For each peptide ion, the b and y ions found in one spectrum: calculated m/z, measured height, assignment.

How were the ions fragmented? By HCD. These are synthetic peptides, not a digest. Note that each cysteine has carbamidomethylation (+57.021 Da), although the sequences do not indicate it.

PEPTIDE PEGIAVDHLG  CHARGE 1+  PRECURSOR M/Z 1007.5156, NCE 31
227.103(14) b2+
284.124(26) b3+
326.182(53) y3+
397.208(29) b4+
441.209(48) y4+
468.245(47) b5+
540.278(19) y5+
567.314(32) b6+
611.315(29) y6+
682.341(57) b7+
781.420(22) y8+
819.400(100) b8+
932.484(75) b9+

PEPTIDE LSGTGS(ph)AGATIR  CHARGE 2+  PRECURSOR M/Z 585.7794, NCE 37
175.119(41) y1+
201.123(28) b2+
258.145(10) b3+
288.203(9) y2+
389.251(23) y3+
460.288(19) y4+
517.309(100) y5+
588.346(41) y6+
755.345(7) y7+
812.366(5) y8+
970.435(8) y10+
1057.467(4) y11+

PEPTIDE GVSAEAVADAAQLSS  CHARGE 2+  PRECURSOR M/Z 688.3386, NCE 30
106.050(15) y1+
157.097(22) b2+
193.082(100) y2+
244.129(25) b3+
306.166(18) y3+
315.166(17) b4+
434.225(13) y4+
444.209(24) b5+
505.262(3) y5+
515.246(58) b6+
614.314(43) b7+
685.352(17) b8+
762.363(8) y8+
800.378(12) b9+
871.416(30) b10+
932.468(4) y10+
942.453(23) b11+
1070.511(23) b12+
1183.595(5) b13+